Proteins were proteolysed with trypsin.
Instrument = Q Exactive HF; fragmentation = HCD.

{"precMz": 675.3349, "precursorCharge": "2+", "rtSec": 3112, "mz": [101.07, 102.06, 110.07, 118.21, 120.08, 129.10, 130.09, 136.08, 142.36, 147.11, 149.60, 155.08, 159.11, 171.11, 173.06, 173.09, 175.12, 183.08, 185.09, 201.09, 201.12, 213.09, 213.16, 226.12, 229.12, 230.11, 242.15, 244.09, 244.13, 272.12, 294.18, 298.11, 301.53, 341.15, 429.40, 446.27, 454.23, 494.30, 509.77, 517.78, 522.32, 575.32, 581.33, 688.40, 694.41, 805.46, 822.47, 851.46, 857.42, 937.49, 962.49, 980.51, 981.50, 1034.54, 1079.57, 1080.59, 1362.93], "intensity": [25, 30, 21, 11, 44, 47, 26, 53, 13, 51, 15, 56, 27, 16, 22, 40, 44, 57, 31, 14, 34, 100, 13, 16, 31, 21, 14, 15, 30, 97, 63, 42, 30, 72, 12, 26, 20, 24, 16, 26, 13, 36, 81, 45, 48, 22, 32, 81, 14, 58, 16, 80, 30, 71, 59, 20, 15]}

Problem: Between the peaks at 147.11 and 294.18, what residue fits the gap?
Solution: Gap of 147.07 observed, consistent with residue mass 147.07 for phenylalanine (F).

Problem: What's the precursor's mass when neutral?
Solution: A neutral mass of 1348.655 Da follows from (m/z − 1.00728) × 2.

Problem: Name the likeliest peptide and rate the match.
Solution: EADPDQLSSLFK
P(correct): 0.99
Competing matches: none

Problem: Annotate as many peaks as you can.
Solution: y5 = 581.33; internal PDQ = 341.15; y9 = 1034.54; y2 = 294.18; y8 = 937.49; b2-H2O = 183.08; y1 = 147.11; y6 = 694.41; y1-H2O = 129.10; Imm-F = 120.08; b3-H2O = 298.11; a2 = 173.09; y7 = 822.47; a1 = 102.06; y9^2 = 517.78; y1-NH3 = 130.09; Imm-Q = 101.07; y4 = 494.30; y7-NH3 = 805.46; internal PDQL = 454.23; b2 = 201.09